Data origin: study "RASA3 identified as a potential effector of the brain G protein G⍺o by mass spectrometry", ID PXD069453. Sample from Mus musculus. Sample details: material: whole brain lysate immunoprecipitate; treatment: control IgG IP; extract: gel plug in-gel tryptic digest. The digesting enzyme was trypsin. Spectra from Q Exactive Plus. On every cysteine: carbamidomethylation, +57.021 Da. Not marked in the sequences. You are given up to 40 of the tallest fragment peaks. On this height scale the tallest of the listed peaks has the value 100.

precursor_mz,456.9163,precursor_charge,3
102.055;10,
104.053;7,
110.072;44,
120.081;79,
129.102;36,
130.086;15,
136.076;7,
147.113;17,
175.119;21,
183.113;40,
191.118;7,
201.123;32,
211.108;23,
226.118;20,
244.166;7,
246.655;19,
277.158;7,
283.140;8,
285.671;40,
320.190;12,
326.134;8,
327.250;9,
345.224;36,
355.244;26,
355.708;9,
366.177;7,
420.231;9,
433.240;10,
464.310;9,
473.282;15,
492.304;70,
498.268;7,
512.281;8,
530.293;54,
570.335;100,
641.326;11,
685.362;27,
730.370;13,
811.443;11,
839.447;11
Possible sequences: {"RVVHFAEPGAGTK": 0.99}
Elemental formula: C61H97N19O17
Monoisotopic mass: 1367.7310 Da
Precursor mass error: -2.9 ppm
Matched intensity: 55%
Bond coverage: 7 of 12
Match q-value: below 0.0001
Protein match: Unconventional myosin-XVIIIa (Myo18a, Q9JMH9)
Location: 252-264
Protein's organism: Mus musculus
Residues whose order the peaks leave open: R1-V3, G9-T12
Assignments:
102.055;10 "immonium E",
104.053;7 "?",
110.072;44 "immonium H",
120.081;79 "b2-NH3(2+)",
129.102;36 "y1-H2O",
130.086;15 "y1-NH3",
136.076;7 "?",
147.113;17 "y1",
175.119;21 "?",
183.113;40 "?",
191.118;7 "?",
201.123;32 "?",
211.108;23 "?",
226.118;20 "int(PGA)",
244.166;7 "?",
246.655;19 "b4(2+)",
277.158;7 "?",
283.140;8 "int(PGAG)",
285.671;40 "?",
320.190;12 "b5(2+)",
326.134;8 "?",
327.250;9 "a3",
345.224;36 "?",
355.244;26 "b3",
355.708;9 "b6(2+)",
366.177;7 "?",
420.231;9 "b7(2+)",
433.240;10 "y5",
464.310;9 "a4",
473.282;15 "?",
492.304;70 "b4",
498.268;7 "?",
512.281;8 "y6-H2O",
530.293;54 "y6",
570.335;100 "?",
641.326;11 "y7-H2O",
685.362;27 "?",
730.370;13 "y8",
811.443;11 "?",
839.447;11 "b7"